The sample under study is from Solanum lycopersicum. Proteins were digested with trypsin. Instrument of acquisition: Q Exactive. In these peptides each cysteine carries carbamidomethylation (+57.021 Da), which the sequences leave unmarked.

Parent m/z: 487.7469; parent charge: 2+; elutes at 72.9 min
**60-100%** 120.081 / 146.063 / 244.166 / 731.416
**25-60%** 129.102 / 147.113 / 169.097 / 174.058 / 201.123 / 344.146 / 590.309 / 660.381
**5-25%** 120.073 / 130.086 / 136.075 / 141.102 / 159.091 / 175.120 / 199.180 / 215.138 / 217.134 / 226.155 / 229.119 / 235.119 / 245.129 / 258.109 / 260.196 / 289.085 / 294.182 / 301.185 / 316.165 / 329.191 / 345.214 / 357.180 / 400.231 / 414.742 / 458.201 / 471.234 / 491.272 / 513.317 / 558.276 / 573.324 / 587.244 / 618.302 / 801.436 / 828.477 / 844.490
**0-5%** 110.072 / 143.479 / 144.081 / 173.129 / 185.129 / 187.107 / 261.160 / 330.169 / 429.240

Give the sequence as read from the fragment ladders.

The precursor is at m/z 487.7469, its charge is 2+, and its neutral mass is 973.479 Da.

Start at 19.018 (water plus a proton) and follow the y series from the C-terminus:
y1 147.113: +128.095 = K
y2 244.166: +97.053 = P
y3 345.214: +101.048 = T
y5 573.324: +228.110 = a gap that fits D + L/I, or E + V, or M + P (order open)
y7 801.436: +228.112 = a gap that fits D + L/I, or E + V, or M + P (order open)
Last y ion to whole peptide (MH+): 173.05 = M with the terminal +42.01

In the b series, reading runs from the N-terminus and begins at a proton (1.007):
b1 174.058: +173.051 = M with the terminal +42.01
b2 289.085: +115.027 = D

b 289.085 plus y 573.324 differs from the neutral mass plus two protons by 113.08 = L/I

Together the steps give (ac)-MDL<gap 228.110>TPK, with each open stretch written as its mass. L stands for leucine or isoleucine, which have the same mass.

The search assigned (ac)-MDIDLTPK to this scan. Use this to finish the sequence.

228.110: DL, 228.111 by calculation
Calculated mass 973.479 Da; observed 973.479 Da.

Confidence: firm
Matched peaks: y1-H2O (129.102), y1-NH3 (130.086), a1 (146.063), y1 (147.113), b1 (174.058), y2-H2O (226.155), y2 (244.166), b2 (289.085), internal DLT (330.169), internal DID (344.146), y3 (345.214), y5 (573.324), y7 (801.436)